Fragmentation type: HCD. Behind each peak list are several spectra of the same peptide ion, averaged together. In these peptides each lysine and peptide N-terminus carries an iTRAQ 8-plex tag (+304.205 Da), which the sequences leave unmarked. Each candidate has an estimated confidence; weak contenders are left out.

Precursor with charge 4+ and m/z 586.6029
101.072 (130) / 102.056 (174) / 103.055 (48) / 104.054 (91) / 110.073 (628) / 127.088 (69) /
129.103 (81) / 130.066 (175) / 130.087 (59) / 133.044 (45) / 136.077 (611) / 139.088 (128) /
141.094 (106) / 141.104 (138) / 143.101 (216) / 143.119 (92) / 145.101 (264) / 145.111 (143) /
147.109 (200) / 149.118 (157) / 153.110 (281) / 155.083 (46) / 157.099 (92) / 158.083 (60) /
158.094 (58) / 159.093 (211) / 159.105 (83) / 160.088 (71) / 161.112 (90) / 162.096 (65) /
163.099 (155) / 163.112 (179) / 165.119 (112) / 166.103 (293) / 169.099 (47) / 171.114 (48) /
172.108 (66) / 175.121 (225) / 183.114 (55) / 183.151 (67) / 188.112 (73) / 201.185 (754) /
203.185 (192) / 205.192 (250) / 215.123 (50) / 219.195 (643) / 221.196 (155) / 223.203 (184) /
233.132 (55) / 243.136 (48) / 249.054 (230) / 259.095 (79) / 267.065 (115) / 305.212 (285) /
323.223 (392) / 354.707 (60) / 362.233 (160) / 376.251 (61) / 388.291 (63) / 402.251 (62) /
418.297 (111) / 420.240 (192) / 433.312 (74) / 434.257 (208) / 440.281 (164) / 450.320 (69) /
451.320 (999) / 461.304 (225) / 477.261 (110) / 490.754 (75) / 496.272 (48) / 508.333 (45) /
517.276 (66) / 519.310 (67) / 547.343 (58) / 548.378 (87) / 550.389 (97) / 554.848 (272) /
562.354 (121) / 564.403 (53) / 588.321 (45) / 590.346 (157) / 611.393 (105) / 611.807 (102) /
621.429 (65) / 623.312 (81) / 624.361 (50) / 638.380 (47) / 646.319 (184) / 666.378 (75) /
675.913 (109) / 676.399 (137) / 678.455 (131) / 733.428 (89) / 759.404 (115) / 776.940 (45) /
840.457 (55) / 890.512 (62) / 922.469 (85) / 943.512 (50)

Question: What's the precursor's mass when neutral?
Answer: 2342.382 Da, calculated as (m/z − 1.00728) × 4.

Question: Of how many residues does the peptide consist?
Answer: 13 amino acid residues.

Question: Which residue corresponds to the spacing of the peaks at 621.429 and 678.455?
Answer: The two peaks differ by 57.026; this matches glycine (G), residue mass 57.021.

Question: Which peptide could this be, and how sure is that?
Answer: ELEKLEN[Deamidated]SLGGIK (0.99)

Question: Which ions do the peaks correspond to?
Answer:
451.32  y1 +K
564.40  y2 +I
621.43  y3 +G
678.46  y4 +G
434.26  b1 +E
547.34  b2 +L
676.40  b3 +E
554.85  b4^2 +K
611.39  b5^2 +L
675.91  b6^2 +E
733.43  b7^2 +N[Deamidated]
776.94  b8^2 +S
890.51  b11^2 +LGG
433.31  y1-H2O
102.06  imm(E)
305.21  cleaved tag